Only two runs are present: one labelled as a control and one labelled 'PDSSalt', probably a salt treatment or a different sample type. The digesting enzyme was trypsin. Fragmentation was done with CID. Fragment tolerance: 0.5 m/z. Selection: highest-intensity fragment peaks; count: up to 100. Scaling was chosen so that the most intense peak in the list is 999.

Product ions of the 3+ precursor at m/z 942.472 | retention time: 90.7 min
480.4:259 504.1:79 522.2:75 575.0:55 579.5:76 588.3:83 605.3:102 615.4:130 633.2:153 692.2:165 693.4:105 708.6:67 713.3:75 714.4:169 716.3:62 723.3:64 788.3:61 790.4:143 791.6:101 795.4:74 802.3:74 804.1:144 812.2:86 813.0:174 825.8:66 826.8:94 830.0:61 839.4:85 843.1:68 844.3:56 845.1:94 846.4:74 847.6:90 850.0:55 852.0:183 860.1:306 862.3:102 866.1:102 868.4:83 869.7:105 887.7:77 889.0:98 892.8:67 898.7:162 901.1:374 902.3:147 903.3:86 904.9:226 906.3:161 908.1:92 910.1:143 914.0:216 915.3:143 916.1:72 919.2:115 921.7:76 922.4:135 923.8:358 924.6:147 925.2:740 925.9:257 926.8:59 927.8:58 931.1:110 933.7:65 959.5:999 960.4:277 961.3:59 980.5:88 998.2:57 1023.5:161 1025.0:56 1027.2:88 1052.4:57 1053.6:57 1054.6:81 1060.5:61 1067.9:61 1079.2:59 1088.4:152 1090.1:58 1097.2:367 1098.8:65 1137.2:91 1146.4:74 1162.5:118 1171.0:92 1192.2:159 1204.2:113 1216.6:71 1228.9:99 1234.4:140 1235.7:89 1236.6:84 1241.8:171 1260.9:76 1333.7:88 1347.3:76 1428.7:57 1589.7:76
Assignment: VATFTLPDLPYDYGALEPAVSGEIMR (probable)
Elemental formula: C129H197N29O40S
Share of listed intensity explained: 29%
Residues whose order the peaks leave open: V1-L6, P7-D12, Y13-A15, A19-V20, G22-R26
Peak identities: y5 (605.3) | y6 (692.2) | y8 (862.3) | y9 (959.5) | y10 (1088.4) | y20(2+) (1097.2) | b6 (633.2) | b12 (1333.7) | b15(2+) (813.0) | b16(2+) (869.7) | y5-NH3 (588.3) | y8-H2O (844.3) | y15-H2O (1589.7) | b17-H2O(2+) (925.2) | y22(2+) or b23(2+) (1204.2) | y9 iso1 (960.4)